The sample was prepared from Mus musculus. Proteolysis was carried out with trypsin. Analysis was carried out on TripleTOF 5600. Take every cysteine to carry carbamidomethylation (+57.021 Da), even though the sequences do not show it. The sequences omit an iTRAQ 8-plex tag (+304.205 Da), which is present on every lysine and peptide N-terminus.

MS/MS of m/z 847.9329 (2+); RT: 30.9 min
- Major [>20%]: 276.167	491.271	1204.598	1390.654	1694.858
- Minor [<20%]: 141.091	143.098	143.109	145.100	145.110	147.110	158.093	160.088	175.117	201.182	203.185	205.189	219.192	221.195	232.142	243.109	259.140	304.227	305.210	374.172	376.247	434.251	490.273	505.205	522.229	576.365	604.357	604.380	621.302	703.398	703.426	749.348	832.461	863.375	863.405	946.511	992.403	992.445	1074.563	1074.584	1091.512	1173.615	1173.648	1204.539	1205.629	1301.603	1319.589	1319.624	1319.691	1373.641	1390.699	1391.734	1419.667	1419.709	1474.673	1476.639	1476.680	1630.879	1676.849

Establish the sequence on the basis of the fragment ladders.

A precursor at m/z 847.9329 with charge 2+ means a neutral mass of 1693.851 Da.

y series, read from the C-terminus, beginning at water plus a proton (19.018):
y1 175.117: +156.099 = R
y2 276.167: +101.050 = T
y4 522.229: +246.062 = maybe D + M; order not shown
y5 621.302: +99.073 = V
y6 749.348: +128.046 = Q
y7 863.405: +114.057 = N
y8 992.445: +129.040 = E
y9 1091.512: +99.067 = V
y10 1204.598: +113.086 = L/I
y11 1319.624: +115.026 = D
Remaining mass between the last y ion and MH+: 375.23 = A with the terminal +304.21

Here is the b series, read from the N-terminus and starting from a proton (1.007):
b1 376.247: +375.240 = A with the terminal +304.21
b2 491.271: +115.024 = D
b3 604.357: +113.086 = L/I
b4 703.426: +99.069 = V
b5 832.461: +129.035 = E
b6 946.511: +114.050 = N
b7 1074.563: +128.052 = Q
b8 1173.648: +99.085 = V
b10 1419.709: +246.061 = maybe D + M; order not shown
From the final b ion to the whole peptide (MH+ minus water): 257.14 = maybe R + T; order not shown

These steps get as far as ADLVENQV<gap 246.061>TR, leaving the gaps open. L = Leu or Ile.

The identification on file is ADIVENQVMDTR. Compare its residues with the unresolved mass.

MD accounts for the 246.061 gap (calc. 246.067).
Calculated mass 1693.861 Da; observed 1693.851 Da.

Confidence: 99%
Marked peaks:
- 158.09: y1-NH3
- 175.12: y1
- 243.11: int NQ
- 259.14: y2-NH3
- 276.17: y2
- 305.21: tag ion
- 374.17: y3-NH3
- 376.25: b1
- 491.27: b2
- 505.21: y4-NH3
- 522.23: y4
- 576.37: a3
- 604.36: b3
- 621.30: y5
- 703.43: b4
- 749.35: y6
- 832.46: b5
- 863.41: y7
- 946.51: b6
- 992.45: y8
- 1074.56: b7
- 1091.51: y9
- 1173.65: b8
- 1204.60: y10
- 1301.60: y11-H2O
- 1319.62: y11
- 1419.71: b10
- 1694.86: precursor